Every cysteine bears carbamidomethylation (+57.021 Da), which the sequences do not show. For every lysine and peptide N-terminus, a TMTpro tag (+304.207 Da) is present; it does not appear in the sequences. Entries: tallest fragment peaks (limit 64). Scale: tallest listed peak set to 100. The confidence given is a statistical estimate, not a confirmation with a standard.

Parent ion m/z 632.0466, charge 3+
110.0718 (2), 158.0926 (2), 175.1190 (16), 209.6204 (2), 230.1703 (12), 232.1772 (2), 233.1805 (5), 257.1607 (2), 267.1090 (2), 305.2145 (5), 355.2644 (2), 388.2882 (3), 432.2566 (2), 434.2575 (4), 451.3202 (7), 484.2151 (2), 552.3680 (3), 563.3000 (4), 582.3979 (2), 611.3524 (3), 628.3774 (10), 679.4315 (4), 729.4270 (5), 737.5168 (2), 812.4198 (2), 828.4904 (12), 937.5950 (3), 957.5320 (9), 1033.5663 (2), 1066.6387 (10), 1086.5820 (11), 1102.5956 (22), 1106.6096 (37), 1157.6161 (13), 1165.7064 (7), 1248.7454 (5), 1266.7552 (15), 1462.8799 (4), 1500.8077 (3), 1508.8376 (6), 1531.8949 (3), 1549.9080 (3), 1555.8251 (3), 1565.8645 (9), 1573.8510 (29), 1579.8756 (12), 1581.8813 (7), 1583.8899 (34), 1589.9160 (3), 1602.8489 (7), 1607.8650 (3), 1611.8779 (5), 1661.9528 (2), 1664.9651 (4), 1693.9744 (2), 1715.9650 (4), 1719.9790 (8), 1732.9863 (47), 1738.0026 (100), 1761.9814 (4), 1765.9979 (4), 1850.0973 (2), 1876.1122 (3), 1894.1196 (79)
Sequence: KAEEVTPVSAVR, probability 0.99
Mods: only the fixed ones; Calculated monoisotopic mass: 1893.1181 Da; Mass error: -0.0 ppm; Intensity explained: 34%; Backbone bonds with an ion: 9 of 11; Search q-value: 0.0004; Neutral mass: 1893.118 Da
Fragment assignments: 175.1190 is y1+ +R | 432.2566 is y4+ +SAV | 628.3774 is y6+ +PV | 729.4270 is y7+ +T | 828.4904 is y8+ +V | 957.5320 is y9+ +E | 1086.5820 is y10+ +E | 1157.6161 is y11+ +A | 737.5168 is b1+ +K | 937.5950 is b3+ +AE | 1066.6387 is b4+ +E | 1165.7064 is b5+ +V | 1266.7552 is b6+ +T | 1462.8799 is b8+ +PV | 1549.9080 is b9+ +S | 158.0926 is y1-NH3+ | 257.1607 is y2-NH3+ | 611.3524 is y6-NH3+ | 1248.7454 is b6-H2O+ | 1531.8949 is b9-H2O+ | 1894.1196 is precursor+ | 305.2145 is tag ion

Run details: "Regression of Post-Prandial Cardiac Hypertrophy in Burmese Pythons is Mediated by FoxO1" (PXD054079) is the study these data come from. The origin of the sample is Python bivittatus. The sample: material: heart ventricle tissue; mixed: pooled feeding timepoints (TMT multiplex). Cleaved with trypsin. MS instrument: Q Exactive HF-X. Fragment m/z values are singly charged equivalents where a charge could be assigned, and as recorded otherwise.